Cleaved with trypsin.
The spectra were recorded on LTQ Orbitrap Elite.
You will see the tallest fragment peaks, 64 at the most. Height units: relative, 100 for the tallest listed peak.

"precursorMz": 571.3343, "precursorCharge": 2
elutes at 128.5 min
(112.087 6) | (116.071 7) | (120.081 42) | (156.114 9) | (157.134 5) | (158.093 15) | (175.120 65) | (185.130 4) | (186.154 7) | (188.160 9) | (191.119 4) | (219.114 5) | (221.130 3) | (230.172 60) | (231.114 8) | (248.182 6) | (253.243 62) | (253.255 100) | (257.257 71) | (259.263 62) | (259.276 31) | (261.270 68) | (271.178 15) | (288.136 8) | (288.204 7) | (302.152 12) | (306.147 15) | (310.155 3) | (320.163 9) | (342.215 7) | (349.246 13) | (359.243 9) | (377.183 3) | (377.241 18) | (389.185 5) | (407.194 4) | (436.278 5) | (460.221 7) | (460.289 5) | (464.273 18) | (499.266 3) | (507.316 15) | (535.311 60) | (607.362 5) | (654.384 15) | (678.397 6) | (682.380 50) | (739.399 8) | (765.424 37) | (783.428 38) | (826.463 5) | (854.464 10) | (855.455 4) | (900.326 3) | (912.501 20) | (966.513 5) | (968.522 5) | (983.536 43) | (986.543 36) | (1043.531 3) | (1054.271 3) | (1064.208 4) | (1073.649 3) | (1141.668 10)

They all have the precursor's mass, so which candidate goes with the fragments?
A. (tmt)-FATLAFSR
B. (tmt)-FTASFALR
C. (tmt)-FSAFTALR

Answer: C
Compare the matched b and y ions: 3 for A, 7 for B and 13 for C.

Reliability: secure
Explained peaks:
175.120,y1
288.204,y2
359.243,y3
460.289,y4
607.362,y5
678.397,y6
765.424,y7
377.241,b1
464.273,b2
535.311,b3
682.380,b4
783.428,b5
854.464,b6
158.093,y1-NH3
271.178,y2-NH3
342.215,y3-NH3
349.246,a1
436.278,a2
507.316,a3
654.384,a4
1141.668,precursor
288.136,int(SAF-H2O)
302.152,int(AFT-H2O)
306.147,int(SAF)
320.163,int(AFT)
407.194,int(SAFT)
112.087,imm(R-NH3)
120.081,imm(F)
230.172,whole tag